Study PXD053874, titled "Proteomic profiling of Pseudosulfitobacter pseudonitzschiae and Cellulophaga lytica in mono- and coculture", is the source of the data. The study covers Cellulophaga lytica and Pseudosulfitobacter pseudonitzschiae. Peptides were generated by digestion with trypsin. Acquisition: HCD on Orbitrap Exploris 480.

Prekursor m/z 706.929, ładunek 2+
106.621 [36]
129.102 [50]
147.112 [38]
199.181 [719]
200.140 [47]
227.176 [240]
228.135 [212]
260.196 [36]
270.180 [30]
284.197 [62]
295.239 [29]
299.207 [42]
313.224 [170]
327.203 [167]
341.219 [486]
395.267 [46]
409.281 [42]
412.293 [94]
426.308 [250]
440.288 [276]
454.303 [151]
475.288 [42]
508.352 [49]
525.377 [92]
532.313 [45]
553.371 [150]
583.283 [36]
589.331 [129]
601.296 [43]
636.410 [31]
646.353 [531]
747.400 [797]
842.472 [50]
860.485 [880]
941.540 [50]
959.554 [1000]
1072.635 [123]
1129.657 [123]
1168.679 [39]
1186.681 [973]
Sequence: LIGGIVLTGGGSQLK
Match confidence: 0.99
Modified residues: none | Elemental formula: C63H113N17O19 | Monoisotopic mass: 1411.8399 Da | Share of listed intensity explained: 91% | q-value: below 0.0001 | From protein: Cell division protein FtsA (ftsA, F0RDT6) | Residues: 323-337 | Species: Cellulophaga lytica | Measured neutral mass: 1411.843 Da | Order taken from the database: S12-Q13
Annotated peaks: 147.11 = y1, 260.20 = y2, 475.29 = y4, 532.31 = y5, 589.33 = y6, 646.35 = y7, 747.40 = y8, 860.49 = y9, 959.55 = y10, 1072.64 = y11, 1129.66 = y12, 1186.68 = y13, 227.18 = b2, 284.20 = b3, 341.22 = b4, 454.30 = b5, 553.37 = b6, 129.10 = y1-H2O, 842.47 = y9-H2O, 941.54 = y10-H2O, 1168.68 = y13-H2O, 199.18 = a2, 313.22 = a4, 426.31 = a5, 525.38 = a6, 228.14 = IGG internal, 270.18 = GIV internal, 327.20 = GGIV internal